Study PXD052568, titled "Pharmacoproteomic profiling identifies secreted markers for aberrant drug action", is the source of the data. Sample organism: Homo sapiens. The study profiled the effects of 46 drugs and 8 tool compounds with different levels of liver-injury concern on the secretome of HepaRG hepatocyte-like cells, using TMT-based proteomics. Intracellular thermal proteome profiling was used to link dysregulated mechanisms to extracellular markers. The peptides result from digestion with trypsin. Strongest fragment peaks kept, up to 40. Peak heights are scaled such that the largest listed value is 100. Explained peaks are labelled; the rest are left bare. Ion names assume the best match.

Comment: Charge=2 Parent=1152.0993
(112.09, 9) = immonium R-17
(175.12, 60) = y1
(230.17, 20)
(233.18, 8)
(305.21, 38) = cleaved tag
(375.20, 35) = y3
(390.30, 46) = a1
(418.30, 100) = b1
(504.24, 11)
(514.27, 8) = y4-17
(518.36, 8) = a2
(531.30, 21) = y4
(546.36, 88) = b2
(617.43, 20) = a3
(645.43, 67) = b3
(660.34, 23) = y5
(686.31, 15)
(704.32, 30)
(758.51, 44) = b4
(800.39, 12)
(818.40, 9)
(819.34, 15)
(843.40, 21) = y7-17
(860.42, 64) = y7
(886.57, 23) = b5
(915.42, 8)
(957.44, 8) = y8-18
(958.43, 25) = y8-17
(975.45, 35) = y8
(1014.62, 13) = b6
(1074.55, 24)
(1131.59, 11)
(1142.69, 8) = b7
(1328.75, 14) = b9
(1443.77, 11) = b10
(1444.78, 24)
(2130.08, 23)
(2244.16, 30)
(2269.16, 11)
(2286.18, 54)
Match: [+304.2071]-IQVLQQQADDAEERAER
How sure: almost certain, 99%
PTMs: a TMTpro tag on the N-terminus
Theoretical neutral mass: 2302.1838 Da
Precursor mass error: +0.1 ppm
Explained intensity: 72%
Cleavages seen: 13 of 16
Measured neutral mass: 2302.184 Da